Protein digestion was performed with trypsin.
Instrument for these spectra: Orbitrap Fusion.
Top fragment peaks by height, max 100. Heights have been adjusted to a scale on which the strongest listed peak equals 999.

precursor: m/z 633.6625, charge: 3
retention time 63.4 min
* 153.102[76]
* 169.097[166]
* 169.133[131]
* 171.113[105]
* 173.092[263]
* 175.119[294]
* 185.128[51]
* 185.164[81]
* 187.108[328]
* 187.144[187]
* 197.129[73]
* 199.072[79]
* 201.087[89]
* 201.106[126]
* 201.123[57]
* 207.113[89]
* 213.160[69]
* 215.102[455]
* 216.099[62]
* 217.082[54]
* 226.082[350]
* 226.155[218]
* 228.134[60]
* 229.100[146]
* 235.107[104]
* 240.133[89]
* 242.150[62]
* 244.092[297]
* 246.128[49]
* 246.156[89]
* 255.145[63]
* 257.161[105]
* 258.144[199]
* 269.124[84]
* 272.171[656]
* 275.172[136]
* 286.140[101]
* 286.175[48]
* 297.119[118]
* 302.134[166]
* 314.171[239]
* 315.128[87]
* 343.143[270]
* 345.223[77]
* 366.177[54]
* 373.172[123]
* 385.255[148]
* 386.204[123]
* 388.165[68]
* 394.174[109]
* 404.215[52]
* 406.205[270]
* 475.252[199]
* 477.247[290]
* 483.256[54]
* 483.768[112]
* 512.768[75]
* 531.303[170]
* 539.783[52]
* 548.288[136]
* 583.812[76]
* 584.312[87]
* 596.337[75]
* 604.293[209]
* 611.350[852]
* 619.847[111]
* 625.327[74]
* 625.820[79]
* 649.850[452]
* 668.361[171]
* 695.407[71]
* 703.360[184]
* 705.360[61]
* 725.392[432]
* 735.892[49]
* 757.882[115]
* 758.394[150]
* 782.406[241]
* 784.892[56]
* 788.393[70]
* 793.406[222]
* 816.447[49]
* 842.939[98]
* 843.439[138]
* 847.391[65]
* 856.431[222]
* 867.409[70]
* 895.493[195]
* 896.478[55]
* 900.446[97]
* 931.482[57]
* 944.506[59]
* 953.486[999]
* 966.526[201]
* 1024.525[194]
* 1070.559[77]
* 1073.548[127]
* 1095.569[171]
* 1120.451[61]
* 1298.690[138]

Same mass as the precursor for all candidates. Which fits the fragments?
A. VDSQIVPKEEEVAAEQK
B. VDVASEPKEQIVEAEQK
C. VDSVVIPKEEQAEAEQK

Option B.

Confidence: 99%
Fragment assignments: 215.102 b2 | 649.850 y11²⁺ | 187.108 a2 | 314.171 b3 | 793.406 y14²⁺ | 604.293 y5 | 475.252 y4 | 258.144 y2-NH3 | 703.360 y6 | 843.439 y15²⁺ iso1 | 1298.690 y11 | 275.172 y2 | 1073.548 y9 | 386.204 y3-H2O | 757.882 y13²⁺ | 257.161 y2-H2O | 286.140 internal DVA | 842.939 y15²⁺ | 900.446 y16²⁺ | 596.337 internal PKEQI | 695.407 internal PKEQIV | 705.360 y12-H2O²⁺ | 944.506 y8 | 784.892 y14-NH3²⁺ | 483.256 internal PKEQ | 404.215 y3 | 816.447 y7 | 286.175 a3
Likely co-fragmented peptide: TAEALNHWVAR (2+), giving 173.092 b2 | 175.119 y1 | 246.156 y2 | 302.134 b3 | 345.223 y3 | 373.172 b4 | 531.303 y4 | 668.361 y5 | 782.406 y6 | 895.493 y7 | 966.526 y8 | 1095.569 y9